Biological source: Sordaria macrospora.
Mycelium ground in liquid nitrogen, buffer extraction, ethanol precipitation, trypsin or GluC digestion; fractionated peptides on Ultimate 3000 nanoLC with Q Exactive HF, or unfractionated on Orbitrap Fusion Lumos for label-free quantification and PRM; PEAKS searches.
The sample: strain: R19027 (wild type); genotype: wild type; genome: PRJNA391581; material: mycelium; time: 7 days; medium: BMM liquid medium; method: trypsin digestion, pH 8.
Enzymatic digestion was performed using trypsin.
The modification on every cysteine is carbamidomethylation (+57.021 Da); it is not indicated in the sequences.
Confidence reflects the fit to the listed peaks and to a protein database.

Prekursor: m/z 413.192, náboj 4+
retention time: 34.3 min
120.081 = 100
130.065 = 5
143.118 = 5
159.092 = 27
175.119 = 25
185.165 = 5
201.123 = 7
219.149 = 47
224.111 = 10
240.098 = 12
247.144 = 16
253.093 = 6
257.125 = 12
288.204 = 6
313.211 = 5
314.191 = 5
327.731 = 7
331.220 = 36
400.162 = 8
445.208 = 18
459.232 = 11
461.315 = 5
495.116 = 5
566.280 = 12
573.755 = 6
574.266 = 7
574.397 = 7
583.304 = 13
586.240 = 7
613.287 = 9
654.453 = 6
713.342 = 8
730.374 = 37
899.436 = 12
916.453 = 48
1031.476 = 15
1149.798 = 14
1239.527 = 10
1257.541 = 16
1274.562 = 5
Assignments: y1 (175.119) | y2 (331.220) | y4 (583.304) | y5 (730.374) | y6 (916.453) | y7 (1031.476) | y8^2 (573.755) | y9 (1274.562) | b2 (247.144) | y2-18 (313.211) | y2-17 (314.191) | y4-17 (566.280) | y5-17 (713.342) | y6-17 (899.436) | y9-17 (1257.541) | a2 (219.149) | internal-HD (253.093) | internal-FHD (400.162) | internal-DWFH (586.240) | immonium F (120.081) | immonium W (159.092)
Peptide candidates: {"FVEQDDWFHDRR": "99%"}
Monoisotopic mass: 1648.7383 Da
Share of listed intensity explained: 74%
Bond coverage: 9 of 11
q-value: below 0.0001
Source protein: PX domain-containing protein (SMACR_04449, A0A8S8ZUJ2)
Protein positions: 328-339
Taxon: Sordaria macrospora
Precursor neutral mass: 1648.739 Da
Order not shown by the fragments: F1-V2, H9-D10